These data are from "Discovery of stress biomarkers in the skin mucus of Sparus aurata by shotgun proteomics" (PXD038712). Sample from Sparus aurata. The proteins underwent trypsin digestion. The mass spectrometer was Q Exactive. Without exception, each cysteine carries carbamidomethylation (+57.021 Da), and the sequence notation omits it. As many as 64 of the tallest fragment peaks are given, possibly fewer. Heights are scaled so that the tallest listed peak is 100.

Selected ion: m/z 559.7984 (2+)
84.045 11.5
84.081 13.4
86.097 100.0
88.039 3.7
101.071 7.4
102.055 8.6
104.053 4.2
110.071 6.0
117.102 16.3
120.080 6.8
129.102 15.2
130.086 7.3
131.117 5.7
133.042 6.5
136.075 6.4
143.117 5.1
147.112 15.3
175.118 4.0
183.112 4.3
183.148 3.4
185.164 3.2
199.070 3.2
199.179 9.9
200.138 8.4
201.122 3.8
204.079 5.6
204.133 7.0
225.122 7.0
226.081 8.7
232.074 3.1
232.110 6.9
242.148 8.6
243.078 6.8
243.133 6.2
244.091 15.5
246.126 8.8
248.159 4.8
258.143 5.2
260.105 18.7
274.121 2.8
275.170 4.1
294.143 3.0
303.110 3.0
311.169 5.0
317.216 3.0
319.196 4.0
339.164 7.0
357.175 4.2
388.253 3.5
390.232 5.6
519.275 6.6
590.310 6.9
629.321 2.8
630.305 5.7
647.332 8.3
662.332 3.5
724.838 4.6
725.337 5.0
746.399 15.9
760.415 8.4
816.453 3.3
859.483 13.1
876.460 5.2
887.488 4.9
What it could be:
1) VCLGVSDLQK [fairly confident]
Precursor mass error: +1.9 ppm
Explained intensity: 49%
Taxon: Sparus aurata
Measured neutral mass: 1117.582 Da
Order not fixed by the main ion series: V1-C2, G4-V5, S6-D7
Identified fragments:
Imm-Q-NH3	84.045
Imm-K-NH3	84.081
Imm-L/I	86.097
Imm-D	88.039
Imm-Q	101.071
y1-H2O+	129.102
y1-NH3+	130.086
Imm-C(cam)	133.042
y1+	147.112
a2+	232.110
y2-NH3+	258.143
b2+	260.105
y2+	275.170
int(DLQ)	357.175
y3+	388.253
y5+	590.310
y7+	746.399
y8+	859.483